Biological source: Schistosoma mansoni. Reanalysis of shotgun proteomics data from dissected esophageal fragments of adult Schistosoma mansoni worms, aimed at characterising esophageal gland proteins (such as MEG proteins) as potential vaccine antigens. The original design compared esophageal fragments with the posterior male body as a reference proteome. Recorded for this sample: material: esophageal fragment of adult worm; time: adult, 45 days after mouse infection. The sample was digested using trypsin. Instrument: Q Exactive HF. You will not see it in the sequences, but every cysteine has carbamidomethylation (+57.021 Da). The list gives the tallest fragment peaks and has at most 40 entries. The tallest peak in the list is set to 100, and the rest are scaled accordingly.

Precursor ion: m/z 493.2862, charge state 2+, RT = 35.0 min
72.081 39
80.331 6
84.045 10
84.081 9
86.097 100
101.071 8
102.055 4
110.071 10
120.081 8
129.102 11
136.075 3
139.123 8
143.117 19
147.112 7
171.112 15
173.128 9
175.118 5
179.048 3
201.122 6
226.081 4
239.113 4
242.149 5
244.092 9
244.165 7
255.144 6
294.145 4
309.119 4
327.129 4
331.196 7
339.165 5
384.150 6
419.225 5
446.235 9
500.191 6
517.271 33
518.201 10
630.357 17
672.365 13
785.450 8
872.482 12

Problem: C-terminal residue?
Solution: Lysine, symbol K.

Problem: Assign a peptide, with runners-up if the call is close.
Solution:
1. LSINQVSPK (very strong, 99%)

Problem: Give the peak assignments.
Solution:
86.097: imm L/I
72.081: imm V
672.365: y6
872.482: y8
129.102: y1-H2O
84.045: imm Q-NH3
84.081: imm K-NH3
173.128: a2
785.450: y7
101.071: imm Q
331.196: y3
244.165: y2
147.112: y1
201.122: b2